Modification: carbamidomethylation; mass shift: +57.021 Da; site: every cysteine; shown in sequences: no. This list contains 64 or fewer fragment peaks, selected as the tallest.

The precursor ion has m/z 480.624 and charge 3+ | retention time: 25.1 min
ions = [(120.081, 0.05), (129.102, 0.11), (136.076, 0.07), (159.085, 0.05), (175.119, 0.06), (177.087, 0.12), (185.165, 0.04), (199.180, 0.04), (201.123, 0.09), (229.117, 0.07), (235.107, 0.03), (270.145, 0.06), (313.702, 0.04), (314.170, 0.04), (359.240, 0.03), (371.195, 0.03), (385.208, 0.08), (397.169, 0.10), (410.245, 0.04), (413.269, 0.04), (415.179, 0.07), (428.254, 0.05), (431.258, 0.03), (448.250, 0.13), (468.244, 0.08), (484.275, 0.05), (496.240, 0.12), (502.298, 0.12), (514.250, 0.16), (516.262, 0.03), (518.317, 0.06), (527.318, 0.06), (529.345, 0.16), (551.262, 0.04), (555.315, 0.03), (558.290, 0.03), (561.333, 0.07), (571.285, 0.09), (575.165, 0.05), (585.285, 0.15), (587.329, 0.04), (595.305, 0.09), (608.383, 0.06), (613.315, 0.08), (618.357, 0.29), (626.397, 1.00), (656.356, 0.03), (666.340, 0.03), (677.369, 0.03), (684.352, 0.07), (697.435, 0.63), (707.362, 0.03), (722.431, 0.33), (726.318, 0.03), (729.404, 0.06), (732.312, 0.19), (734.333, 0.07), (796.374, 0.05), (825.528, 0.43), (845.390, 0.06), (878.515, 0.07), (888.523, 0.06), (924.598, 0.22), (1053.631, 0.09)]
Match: SSLVEVKAPGIIAR
Reliability: 98%
Intensity explained: 45%
Bonds covered: 8 of 13
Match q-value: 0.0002
From protein: ATP synthase subunit alpha (PPAR00522_LOCUS16928, A0A7S0V9Y1)
Neutral mass: 1438.850 Da
Residues the ladder does not order: S1-V4, G10-I11, I12-A13
Explained peaks: y1 +R = 175.119, y3 +IA = 359.240, y5 +GI = 529.345, y6 +P = 626.397, y6++ = 313.702, y7 +A = 697.435, y8 +K = 825.528, y8++ = 413.269, y9 +V = 924.598, y10 +E = 1053.631, y10++ = 527.318, b5 = 516.262, y10-H2O++ = 518.317, b3-H2O = 270.145, int. SL = 201.123, int. VE = 229.117
Probably co-isolated: EAVDVVAVSA, 2+, precursor 480.26. Ions: y2 = 177.087, b4 = 415.179, b5 = 514.250, b6 = 613.315, b7 = 684.352

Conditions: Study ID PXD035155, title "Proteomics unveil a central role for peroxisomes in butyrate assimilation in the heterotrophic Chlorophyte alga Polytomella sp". The sample comes from Polytomella sp. SAG 198.80. The sample: strain: SAG 198.80; material: cells; medium: HBP medium with butyrate (1 gC/L); time: exponential growth phase. Peptides were produced with trypsin as the protease. Recorded on Q Exactive HF.